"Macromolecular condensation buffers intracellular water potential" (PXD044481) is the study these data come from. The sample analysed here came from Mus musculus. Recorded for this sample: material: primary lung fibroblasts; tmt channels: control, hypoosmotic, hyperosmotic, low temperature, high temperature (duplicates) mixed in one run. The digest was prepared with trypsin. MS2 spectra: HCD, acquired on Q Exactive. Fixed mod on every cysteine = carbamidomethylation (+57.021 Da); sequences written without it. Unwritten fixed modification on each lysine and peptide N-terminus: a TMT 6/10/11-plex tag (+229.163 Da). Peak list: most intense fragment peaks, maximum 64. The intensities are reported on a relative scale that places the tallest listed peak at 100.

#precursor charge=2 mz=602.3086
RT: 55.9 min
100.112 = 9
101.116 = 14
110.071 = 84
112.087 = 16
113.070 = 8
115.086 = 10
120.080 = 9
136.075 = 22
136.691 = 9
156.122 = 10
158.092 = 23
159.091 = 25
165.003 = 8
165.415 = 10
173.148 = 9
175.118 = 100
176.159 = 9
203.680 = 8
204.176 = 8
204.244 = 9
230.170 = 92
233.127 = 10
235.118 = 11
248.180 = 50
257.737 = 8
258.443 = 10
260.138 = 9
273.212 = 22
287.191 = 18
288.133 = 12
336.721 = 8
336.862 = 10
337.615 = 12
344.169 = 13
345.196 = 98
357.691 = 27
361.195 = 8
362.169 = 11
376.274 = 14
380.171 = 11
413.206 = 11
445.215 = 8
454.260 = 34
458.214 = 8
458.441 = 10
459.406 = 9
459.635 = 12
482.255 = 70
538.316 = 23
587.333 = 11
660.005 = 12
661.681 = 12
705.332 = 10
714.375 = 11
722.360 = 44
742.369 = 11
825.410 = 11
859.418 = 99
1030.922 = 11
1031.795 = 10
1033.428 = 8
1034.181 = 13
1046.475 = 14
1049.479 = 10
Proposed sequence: DHPYTWR (prob. 98%)
PTMs: only the fixed ones; Formula: C53[13C]4H79N14[15N]O14; Explained intensity: 63%; Bonds covered: 5 of 6; Source protein: Protein phosphatase methylesterase 1 (Ppme1, Q8BVQ5); Residues: 282-288; Species: Mus musculus; Neutral mass: 1202.603 Da; Order taken from the database: P3-Y4
Matched peaks: 175.118 is y1, 361.195 is y2, 722.360 is y5, 859.418 is y6, 345.196 is b1, 482.255 is b2, 742.369 is b4, 158.092 is y1-NH3, 344.169 is y2-NH3, 445.215 is y3-NH3, 705.332 is y5-NH3, 825.410 is b5-H2O, 413.206 is b5-H2O^2, 454.260 is a2, 714.375 is a4, 235.118 is internal-HP, 260.138 is internal-TW-CO, 288.133 is internal-TW, 362.169 is internal-PYT, 110.071 is imm H, 112.087 is imm R-NH3, 136.075 is imm Y, 159.091 is imm W, 230.170 is intact tag